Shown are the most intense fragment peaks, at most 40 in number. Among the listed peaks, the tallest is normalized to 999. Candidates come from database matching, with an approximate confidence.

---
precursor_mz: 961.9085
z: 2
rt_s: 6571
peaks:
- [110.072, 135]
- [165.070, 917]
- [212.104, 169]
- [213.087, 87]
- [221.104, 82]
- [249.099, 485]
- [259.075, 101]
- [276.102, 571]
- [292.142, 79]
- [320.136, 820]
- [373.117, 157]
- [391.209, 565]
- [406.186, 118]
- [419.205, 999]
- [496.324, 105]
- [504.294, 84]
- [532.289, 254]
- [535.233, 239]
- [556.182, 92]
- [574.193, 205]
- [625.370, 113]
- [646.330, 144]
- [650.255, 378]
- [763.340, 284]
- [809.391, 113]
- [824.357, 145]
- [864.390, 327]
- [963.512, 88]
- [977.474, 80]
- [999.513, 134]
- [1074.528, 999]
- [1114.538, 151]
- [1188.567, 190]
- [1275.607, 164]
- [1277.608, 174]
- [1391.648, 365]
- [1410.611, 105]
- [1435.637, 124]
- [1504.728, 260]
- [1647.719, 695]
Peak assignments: 406.186 [y3 +C[+57.0215]AR]; 535.233 [y4 +E]; 650.255 [y5 +D]; 763.340 [y6 +L]; 864.390 [y7 +T]; 977.474 [y8 +L]; 1074.528 [y9 +P]; 1188.567 [y10 +N]; 1275.607 [y11 +S]; 1435.637 [y12 +C[+57.0215]]; 1647.719 [y14 +PD]; 824.357 [y14(2+)]; 276.102 [b2 +M[+15.9949]Q]; 212.104 [b2-CH4SO]; 259.075 [b2-NH3]; 373.117 [PDC[+57.0215] internal]; 574.193 [PDC[+57.0215]SN internal]
Likeliest peptide: M[+15.9949]QPDC[+57.0215]SNPLTLDEC[+57.0215]AR
Chance of being right: 0.99
PTMs: oxidation on M1, carbamidomethylation on C5 and carbamidomethylation on C14 | Formula: C75H123N23O30S3 | Calculated mass: 1921.7968 Da | Matched intensity: 44% | Bonds covered: 11 of 15 | Taxon: Homo sapiens

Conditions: Origin (species): Homo sapiens. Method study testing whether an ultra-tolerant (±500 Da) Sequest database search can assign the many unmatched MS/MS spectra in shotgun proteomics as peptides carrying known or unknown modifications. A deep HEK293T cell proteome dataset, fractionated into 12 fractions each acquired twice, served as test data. Recorded for this sample: strain: HEK293T; material: cells; method: Q Exactive, data-dependent MS/MS. The digest was prepared with trypsin. These are HCD spectra.